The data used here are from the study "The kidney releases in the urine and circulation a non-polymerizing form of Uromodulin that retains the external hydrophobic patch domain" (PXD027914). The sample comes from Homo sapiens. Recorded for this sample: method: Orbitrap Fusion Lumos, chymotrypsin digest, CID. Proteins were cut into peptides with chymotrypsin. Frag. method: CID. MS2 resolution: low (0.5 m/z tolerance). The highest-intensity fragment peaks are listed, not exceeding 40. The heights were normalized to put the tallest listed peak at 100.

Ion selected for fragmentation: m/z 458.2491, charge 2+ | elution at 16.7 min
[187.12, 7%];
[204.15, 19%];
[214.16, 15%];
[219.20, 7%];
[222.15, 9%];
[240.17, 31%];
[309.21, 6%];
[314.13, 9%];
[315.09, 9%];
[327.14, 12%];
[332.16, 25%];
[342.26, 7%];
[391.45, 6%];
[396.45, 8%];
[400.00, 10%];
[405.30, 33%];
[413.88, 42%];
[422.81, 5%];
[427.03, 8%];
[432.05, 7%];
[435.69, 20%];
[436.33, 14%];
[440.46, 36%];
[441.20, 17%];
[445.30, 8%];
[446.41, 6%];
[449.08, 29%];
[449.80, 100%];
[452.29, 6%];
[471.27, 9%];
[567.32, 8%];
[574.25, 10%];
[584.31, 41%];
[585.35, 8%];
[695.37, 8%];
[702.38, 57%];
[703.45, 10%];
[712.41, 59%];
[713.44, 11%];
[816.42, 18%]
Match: VNKEIQNA [99%]
Molecular formula: C38H66N12O14
Precursor error: +1.6 ppm
Backbone bonds with an ion: 7 of 7
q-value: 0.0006
Species: Homo sapiens
Neutral mass: 914.484 Da
Peak annotations: y2-NH3 at 187.12, y2 at 204.15, b2 at 214.16, y3-H2O or a3 at 314.13, y3 at 332.16, b3 at 342.26, b7^2 at 413.88, y4 at 445.30, precursor-H2O^2 at 449.08, b4 at 471.27, b5-NH3 at 567.32, y5 at 574.25, b5 at 584.31, b5 iso1 at 585.35, b6-NH3 at 695.37, y6 at 702.38, y6 iso1 at 703.45, b6 at 712.41, b6 iso1 at 713.44, y7 at 816.42